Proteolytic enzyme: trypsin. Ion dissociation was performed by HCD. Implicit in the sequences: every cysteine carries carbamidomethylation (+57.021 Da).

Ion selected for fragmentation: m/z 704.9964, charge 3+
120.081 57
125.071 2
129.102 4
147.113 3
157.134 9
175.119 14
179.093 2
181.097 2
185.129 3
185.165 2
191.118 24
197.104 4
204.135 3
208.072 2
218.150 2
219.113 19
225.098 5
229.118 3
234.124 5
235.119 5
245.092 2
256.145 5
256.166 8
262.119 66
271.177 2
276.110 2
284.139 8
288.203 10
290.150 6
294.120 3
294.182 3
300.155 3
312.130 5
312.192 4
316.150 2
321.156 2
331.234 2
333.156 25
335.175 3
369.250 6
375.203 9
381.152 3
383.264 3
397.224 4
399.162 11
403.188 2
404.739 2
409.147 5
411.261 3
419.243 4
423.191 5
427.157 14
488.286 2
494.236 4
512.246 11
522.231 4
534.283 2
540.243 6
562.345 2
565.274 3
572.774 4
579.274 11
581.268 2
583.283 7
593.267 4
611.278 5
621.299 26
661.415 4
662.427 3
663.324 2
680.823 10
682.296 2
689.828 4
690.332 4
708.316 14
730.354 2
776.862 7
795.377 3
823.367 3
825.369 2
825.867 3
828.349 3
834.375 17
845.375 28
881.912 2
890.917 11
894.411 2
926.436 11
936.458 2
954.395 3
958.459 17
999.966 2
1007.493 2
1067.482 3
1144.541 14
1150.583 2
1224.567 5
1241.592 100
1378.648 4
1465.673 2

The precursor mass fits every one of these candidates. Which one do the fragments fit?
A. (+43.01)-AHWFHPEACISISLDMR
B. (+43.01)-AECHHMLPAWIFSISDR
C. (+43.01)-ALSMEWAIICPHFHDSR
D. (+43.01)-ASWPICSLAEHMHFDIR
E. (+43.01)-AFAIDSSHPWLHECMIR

E, namely (+43.01)-AFAIDSSHPWLHECMIR. Looking at matched b and y ions, we get 4 for A, 3 for B, 4 for C, 5 for D and 22 for E.

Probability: 0.99
Assigned peaks: 175.119 y1, 288.203 y2, 419.243 y3, 579.274 y4, 708.316 y5, 845.375 y6, 423.191 y6++, 958.459 y7, 1144.541 y8, 572.774 y8++, 1241.592 y9, 621.299 y9++, 1378.648 y10, 689.828 y10++, 1465.673 y11, 776.862 y12++, 834.375 y13++, 890.917 y14++, 926.436 y15++, 999.966 y16++, 262.119 b2, 333.156 b3, 271.177 y2-NH3, 828.349 y6-NH3, 1224.567 y9-NH3, 680.823 y10-H2O++, 825.369 y13-H2O++, 825.867 y13-NH3++, 881.912 y14-H2O++, 234.124 a2, 157.134 internal AI-CO, 185.129 internal AI, 191.118 internal FA-CO, 197.104 internal SH-CO, 219.113 internal FA, 225.098 internal SH, 229.118 internal ID, 235.119 internal HP, 256.145 internal PW-CO, 284.139 internal PW, 294.120 internal SSH-H2O, 300.155 internal AID, 312.130 internal SSH, 316.150 internal IDS, 397.224 internal PWL, 427.157 internal DSSH, 534.283 internal HPWL, 663.324 internal PWLHE, 120.081 Imm-F, 690.332 y10++ M+1